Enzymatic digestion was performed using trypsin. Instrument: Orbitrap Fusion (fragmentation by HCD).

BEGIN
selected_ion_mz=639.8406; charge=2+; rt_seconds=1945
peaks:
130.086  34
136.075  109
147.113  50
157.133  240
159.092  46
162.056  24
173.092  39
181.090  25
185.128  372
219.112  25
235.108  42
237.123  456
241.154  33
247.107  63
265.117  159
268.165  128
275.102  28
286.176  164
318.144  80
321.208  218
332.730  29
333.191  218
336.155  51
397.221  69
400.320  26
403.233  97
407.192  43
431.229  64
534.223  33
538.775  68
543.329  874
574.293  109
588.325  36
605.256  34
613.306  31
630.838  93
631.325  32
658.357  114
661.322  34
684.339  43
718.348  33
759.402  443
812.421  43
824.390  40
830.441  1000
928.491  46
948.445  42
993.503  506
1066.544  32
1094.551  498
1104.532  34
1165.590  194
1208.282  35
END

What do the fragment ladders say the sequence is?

The precursor at m/z 639.8406, charge 2+, has a neutral mass of 1277.667 Da.

y series, read from the C-terminus, beginning at water plus a proton (19.018):
y1 147.113: +128.095 = K
y2 333.191: +186.078 = W
y4 543.329: +210.138 = tentatively L/I + P, order unknown
y5 658.357: +115.028 = tentatively D
y6 759.402: +101.045 = T
y7 830.441: +71.039 = A
y8 993.503: +163.062 = Y
y9 1094.551: +101.048 = T
y10 1165.590: +71.039 = A
From the final y ion to the whole peptide (MH+): 113.08 = L/I

b series, read from the N-terminus, starting from a proton (1.007):
b2 185.128: +184.121 = tentatively A + L/I, order unknown
b3 286.176: +101.048 = T

Result: LATYAT[115.028][210.138]WK, incomplete where a mass is shown. I and L are not distinguished.

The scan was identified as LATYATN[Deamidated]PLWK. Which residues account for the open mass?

- N[Deamidated]: calculated 115.027, observed 115.028
- PL: calculated 210.137, observed 210.138
Peptide mass: 1277.666 Da (calculated).

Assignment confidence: very strong
Annotation: 147.11: y1, 333.19: y2, 543.33: y4, 658.36: y5, 759.40: y6, 830.44: y7, 993.50: y8, 1094.55: y9, 1165.59: y10, 185.13: b2, 286.18: b3, 130.09: y1-NH3, 812.42: y7-H2O, 538.78: y9-H2O^2, 574.29: y10-H2O^2, 268.17: b3-H2O, 431.23: b4-H2O, 718.35: b7-H2O, 157.13: a2, 630.84: prec-H2O^2, 631.33: prec-NH3^2, 173.09: internal-AT, 235.11: internal-YA, 237.12: internal-TY-CO, 247.11: internal-TY-H2O, 265.12: internal-TY, 318.14: internal-ATY-H2O, 336.16: internal-ATY, 397.22: internal-PLW, 407.19: internal-ATYA, 136.08: immonium Y, 159.09: immonium W